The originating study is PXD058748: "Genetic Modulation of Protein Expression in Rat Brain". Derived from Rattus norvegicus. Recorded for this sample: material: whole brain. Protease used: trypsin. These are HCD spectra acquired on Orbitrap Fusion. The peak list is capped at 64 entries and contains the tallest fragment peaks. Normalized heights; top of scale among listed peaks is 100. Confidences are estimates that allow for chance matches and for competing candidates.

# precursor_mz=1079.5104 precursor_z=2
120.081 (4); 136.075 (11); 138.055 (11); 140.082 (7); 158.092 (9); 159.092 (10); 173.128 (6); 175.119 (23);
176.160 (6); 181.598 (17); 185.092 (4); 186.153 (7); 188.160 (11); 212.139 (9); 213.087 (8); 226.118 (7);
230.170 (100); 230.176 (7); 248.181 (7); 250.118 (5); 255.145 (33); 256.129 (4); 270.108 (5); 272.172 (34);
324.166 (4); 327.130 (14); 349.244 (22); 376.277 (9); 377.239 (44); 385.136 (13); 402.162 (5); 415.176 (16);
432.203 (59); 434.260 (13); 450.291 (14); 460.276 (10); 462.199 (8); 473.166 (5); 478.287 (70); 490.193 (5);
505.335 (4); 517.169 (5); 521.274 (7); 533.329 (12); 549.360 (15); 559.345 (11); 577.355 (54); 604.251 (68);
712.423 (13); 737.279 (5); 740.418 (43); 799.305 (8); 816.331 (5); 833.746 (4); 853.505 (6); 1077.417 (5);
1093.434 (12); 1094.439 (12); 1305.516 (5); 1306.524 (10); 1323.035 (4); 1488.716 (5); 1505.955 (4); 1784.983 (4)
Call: [TMT6plex]-FTVYIPDNYPDGDC[Carbamidomethyl]PR (almost certain, 99%)
Molecular formula: C94[13C]4H141N22[15N]O30S
Calculated mass: 2157.0040 Da
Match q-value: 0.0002
Protein's organism: Rattus norvegicus
Precursor neutral mass: 2157.006 Da
Residues whose order the peaks leave open: P6-D7, N8-Y9, P10-D11, G12-D13
Annotation: 230.170 (intact tag); 478.287 (b(2)+); 604.251 (y(5)+); 432.203 (y(3)+); 577.355 (b(3)+); 377.239 (b(1)+); 740.418 (b(4)+); 272.172 (y(2)+); 255.145 (y(2)-NH3+); 175.119 (y(1)+); 349.244 (a(1)+); 415.176 (y(3)-NH3+); 549.360 (a(3)+); 327.130 (internal PDN); 450.291 (a(2)+); 712.423 (a(4)+); 385.136 (internal PDGD); 1093.434 (y(9)+); 1094.439 (y(9)+ 13C); 136.075 (imm. Y); 559.345 (b(3)-H2O+); 460.276 (b(2)-H2O+); 158.092 (y(1)-NH3+); 213.087 (internal PD); 799.305 (y(7)-NH3+); 853.505 (b(5)+); 270.108 (internal PDG); 816.331 (y(7)+); 1305.516 (y(11)+); 490.193 (internal PDNY); 120.081 (imm. F); 185.092 (internal PD-CO)